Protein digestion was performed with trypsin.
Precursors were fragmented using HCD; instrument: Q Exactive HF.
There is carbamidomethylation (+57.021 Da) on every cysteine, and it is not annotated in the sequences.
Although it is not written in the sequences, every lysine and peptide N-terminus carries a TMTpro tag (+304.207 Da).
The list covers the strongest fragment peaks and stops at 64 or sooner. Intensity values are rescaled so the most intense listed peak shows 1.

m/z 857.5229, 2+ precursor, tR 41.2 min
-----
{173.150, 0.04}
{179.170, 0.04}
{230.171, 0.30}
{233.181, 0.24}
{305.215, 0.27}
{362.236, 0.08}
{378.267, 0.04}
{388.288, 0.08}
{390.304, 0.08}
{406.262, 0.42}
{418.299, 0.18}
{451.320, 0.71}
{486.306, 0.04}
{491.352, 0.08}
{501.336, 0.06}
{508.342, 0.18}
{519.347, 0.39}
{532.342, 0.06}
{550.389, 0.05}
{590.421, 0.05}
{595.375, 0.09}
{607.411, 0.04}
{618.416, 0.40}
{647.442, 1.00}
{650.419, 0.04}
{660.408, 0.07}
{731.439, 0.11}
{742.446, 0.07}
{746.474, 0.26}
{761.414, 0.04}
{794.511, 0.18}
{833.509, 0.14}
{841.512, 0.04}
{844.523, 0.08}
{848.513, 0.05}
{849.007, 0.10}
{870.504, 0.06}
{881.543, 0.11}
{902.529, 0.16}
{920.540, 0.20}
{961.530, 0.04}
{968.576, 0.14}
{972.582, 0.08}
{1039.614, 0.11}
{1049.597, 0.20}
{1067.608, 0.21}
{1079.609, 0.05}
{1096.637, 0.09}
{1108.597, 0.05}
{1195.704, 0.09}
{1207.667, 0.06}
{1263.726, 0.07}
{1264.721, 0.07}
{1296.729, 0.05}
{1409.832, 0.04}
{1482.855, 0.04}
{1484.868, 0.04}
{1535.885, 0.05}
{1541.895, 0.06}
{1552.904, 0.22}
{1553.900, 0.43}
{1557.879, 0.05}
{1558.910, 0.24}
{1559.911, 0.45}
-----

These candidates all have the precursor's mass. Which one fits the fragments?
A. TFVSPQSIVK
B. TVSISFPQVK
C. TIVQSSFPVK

C, i.e. TIVQSSFPVK.

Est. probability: 99%
Labelled peaks: 647.44 y3, 451.32 y1, 406.26 b1, 618.42 b3, 519.35 b2, 305.22 cleaved tag, 746.47 b4, 1067.61 b7, 920.54 b6, 1049.60 b7-H2O, 794.51 y4, 902.53 b6-H2O, 968.58 y6, 833.51 b5, 881.54 y5, 1039.61 a7, 849.01 precursor-NH3++, 1096.64 y7, 1195.70 y8, 491.35 a2, 1264.72 b9 13C, 1263.73 b9, 501.34 b2-H2O, 550.39 y2, 590.42 a3, 1079.61 y7-NH3, 848.51 precursor-H2O++, 378.27 a1